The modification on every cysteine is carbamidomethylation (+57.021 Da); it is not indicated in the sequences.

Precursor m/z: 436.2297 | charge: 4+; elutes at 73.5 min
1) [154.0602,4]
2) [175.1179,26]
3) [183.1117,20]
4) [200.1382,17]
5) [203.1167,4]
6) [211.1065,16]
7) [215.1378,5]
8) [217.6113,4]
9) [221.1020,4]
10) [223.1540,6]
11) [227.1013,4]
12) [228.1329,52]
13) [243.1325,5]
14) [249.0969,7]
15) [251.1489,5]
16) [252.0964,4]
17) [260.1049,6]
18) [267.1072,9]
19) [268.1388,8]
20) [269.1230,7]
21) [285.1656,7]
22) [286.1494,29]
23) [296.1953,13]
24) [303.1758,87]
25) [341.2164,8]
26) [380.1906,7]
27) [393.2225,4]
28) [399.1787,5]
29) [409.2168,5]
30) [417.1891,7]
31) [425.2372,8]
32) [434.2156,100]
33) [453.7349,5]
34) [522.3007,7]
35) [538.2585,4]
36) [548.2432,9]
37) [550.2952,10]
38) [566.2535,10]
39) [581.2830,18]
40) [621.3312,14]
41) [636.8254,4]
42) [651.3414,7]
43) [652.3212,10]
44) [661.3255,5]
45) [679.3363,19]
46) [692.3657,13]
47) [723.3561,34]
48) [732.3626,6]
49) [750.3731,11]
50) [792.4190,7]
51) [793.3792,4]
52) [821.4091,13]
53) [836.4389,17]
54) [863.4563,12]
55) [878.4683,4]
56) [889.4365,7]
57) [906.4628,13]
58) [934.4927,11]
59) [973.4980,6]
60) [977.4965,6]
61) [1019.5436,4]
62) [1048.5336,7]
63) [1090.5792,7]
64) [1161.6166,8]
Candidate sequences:
1. LNLEGLEHIAAFMQR (near certain)
Mods: none
Formula: C77H124N22O22S
Theoretical neutral mass: 1740.8981 Da
Precursor mass error: -4.8 ppm
Cleavages seen: 11 of 14
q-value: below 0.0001
Order taken from the database: L1-N2, G5-E7
Annotation: 175.1179 [y1], 200.1382 [a2], 211.1065 [b2-NH3], 215.1378 [int(LE-CO)], 217.6113 [y3(2+)], 223.1540 [int(HI-CO)], 228.1329 [b2], 243.1325 [int(LE)], 249.0969 [int(EH-H2O)], 251.1489 [int(HI)], 260.1049 [int(MQ)], 267.1072 [int(EH)], 285.1656 [y2-H2O], 286.1494 [y2-NH3], 303.1758 [y2], 341.2164 [b3], 380.1906 [int(LEH)], 393.2225 [int(HIAA)], 417.1891 [y3-NH3], 434.2156 [y3], 453.7349 [b8(2+)], 581.2830 [y4], 636.8254 [y11(2+)], 652.3212 [y5], 723.3561 [y6], 836.4389 [y7], 878.4683 [a8], 889.4365 [b8-NH3], 906.4628 [b8], 973.4980 [y8], 1019.5436 [b9], 1090.5792 [b10], 1161.6166 [b11]

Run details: Digestion: trypsin. MS/MS on Orbitrap Fusion Lumos, fragmentation by HCD.